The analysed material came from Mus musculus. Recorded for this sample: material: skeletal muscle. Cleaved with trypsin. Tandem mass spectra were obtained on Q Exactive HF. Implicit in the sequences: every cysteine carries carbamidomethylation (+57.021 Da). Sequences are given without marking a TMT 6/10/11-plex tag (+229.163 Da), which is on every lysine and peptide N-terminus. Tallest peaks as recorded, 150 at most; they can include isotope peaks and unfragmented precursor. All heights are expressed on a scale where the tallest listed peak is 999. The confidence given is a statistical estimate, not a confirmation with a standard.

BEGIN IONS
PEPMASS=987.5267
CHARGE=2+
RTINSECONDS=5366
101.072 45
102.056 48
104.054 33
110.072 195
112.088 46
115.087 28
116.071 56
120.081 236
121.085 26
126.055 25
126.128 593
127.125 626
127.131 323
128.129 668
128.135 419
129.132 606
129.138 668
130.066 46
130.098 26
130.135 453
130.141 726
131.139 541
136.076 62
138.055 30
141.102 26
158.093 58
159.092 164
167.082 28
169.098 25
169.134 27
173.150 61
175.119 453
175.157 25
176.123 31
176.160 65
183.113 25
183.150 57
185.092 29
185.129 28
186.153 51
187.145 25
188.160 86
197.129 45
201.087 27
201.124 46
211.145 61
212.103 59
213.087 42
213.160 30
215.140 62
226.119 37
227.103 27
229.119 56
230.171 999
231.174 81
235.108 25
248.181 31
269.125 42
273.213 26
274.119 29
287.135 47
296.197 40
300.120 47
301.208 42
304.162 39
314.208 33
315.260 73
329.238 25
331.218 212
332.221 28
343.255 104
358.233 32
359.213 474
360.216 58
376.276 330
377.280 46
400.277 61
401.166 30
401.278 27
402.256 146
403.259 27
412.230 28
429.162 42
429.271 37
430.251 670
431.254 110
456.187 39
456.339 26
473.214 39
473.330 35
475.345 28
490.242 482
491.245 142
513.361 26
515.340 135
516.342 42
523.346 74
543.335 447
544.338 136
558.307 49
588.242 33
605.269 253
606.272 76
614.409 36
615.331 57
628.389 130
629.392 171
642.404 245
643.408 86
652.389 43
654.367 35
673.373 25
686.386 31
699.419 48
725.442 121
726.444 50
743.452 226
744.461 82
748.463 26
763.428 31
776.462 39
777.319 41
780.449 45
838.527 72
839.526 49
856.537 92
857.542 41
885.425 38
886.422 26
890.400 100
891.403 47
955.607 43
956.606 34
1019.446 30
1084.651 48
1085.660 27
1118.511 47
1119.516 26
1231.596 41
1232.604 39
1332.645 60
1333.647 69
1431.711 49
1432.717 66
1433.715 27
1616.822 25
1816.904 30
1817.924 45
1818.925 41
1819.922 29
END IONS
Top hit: EAIVTLVELGDDWER, high
PTMs: only the fixed ones
Elemental formula: C85[13C]4H141N20[15N]O29
Calculated mass: 1973.0309 Da
Precursor mass error: +4.0 ppm
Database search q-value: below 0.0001
From protein: Spectrin alpha chain, erythrocytic 1 (Spta1, P08032)
Assigned peaks: 175.119: y1 +R | 304.162: y2 +E | 490.242: y3 +W | 605.269: y4 +D | 777.319: y6 +GD | 890.400: y7 +L | 1019.446: y8 +E | 1118.511: y9 +V | 1231.596: y10 +L | 1332.645: y11 +T | 1431.711: y12 +V | 359.213: b1 +E | 430.251: b2 +A | 543.335: b3 +I | 642.404: b4 +V | 743.452: b5 +T | 856.537: b6 +L | 955.607: b7 +V | 1084.651: b8 +E | 158.093: y1-NH3 | 287.135: y2-NH3 | 473.214: y3-NH3 | 588.242: y4-NH3 | 725.442: b5-H2O | 838.527: b6-H2O | 331.218: a1 | 402.256: a2 | 515.340: a3 | 614.409: a4 | 183.113: internal-VT-H2O | 185.129: internal-AI | 187.145: internal-TL-CO | 197.129: internal-TL-H2O | 201.124: internal-VT | 213.160: internal-IV | 215.140: internal-TL | 229.119: internal-VE | 296.197: internal-IVT-H2O | 314.208: internal-IVT | 401.166: internal-LGDD | 102.056: immonium E | 112.088: immonium R-NH3 | 159.092: immonium W | 230.171: whole tag | 126.128: tag reporter | 127.125: tag reporter | 127.131: tag reporter | 128.129: tag reporter | 128.135: tag reporter | 129.132: tag reporter | 129.138: tag reporter | 130.135: tag reporter | 130.141: tag reporter | 131.139: tag reporter | 176.123: y1+i | 231.174: whole tag+i | 332.221: a1+i | 360.216: b1+i | 403.259: a2+i | 431.254: b2+i | 491.245: y3+i | 516.342: a3+i | 544.338: b3+i | 606.272: y4+i | 643.408: b4+i | 726.444: b5-H2O+i | 744.461: b5+i | 839.526: b6-H2O+i | 857.542: b6+i | 891.403: y7+i | 956.606: b7+i | 1085.660: b8+i | 1119.516: y9+i | 1232.604: y10+i | 1333.647: y11+i | 1432.717: y12+i | 1433.715: y12+2i